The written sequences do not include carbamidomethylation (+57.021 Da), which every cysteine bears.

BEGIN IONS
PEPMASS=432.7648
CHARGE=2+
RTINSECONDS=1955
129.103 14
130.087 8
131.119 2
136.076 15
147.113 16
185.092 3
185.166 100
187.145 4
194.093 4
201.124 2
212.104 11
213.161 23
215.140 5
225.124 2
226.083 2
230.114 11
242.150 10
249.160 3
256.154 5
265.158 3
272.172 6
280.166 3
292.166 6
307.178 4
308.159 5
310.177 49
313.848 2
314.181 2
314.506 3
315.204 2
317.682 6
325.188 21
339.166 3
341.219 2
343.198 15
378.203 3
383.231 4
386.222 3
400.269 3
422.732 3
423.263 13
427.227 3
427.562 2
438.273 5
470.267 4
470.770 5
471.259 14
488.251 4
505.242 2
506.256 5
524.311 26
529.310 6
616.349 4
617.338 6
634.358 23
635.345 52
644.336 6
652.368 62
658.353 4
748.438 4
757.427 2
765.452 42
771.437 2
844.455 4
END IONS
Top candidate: VLQTIYK [0.99]
Mods: none; Formula: C41H69N9O11; Precursor mass error: +3.9 ppm; Bonds covered: 6 of 6; Protein match: ELMO domain-containing protein 3 (ELMOD3, Q96FG2); Protein positions: 174-180; Protein's organism: Homo sapiens; Precursor neutral mass: 863.515 Da
Fragment matches:
| m/z | ion |
|---|---|
| 129.10 | y1-H2O+ |
| 130.09 | y1-NH3+ |
| 136.08 | Y immonium |
| 147.11 | y1+ |
| 185.17 | a2+ |
| 187.15 | internal TI-CO |
| 212.10 | internal QT-H2O |
| 213.16 | b2+ |
| 215.14 | internal TI |
| 230.11 | internal QT |
| 242.15 | internal LQ |
| 292.17 | y2-H2O+ |
| 310.18 | y2+ |
| 317.68 | y5-H2O++ |
| 325.19 | internal LQT-H2O |
| 341.22 | b3+ |
| 343.20 | internal LQT |
| 378.20 | internal TIY |
| 383.23 | y6++ |
| 423.26 | y3+ |
| 524.31 | y4+ |
| 634.36 | y5-H2O+ |
| 635.35 | y5-NH3+ |
| 652.37 | y5+ |
| 765.45 | y6+ |

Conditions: organism=Homo sapiens. Digest: trypsin. Frag. method: HCD.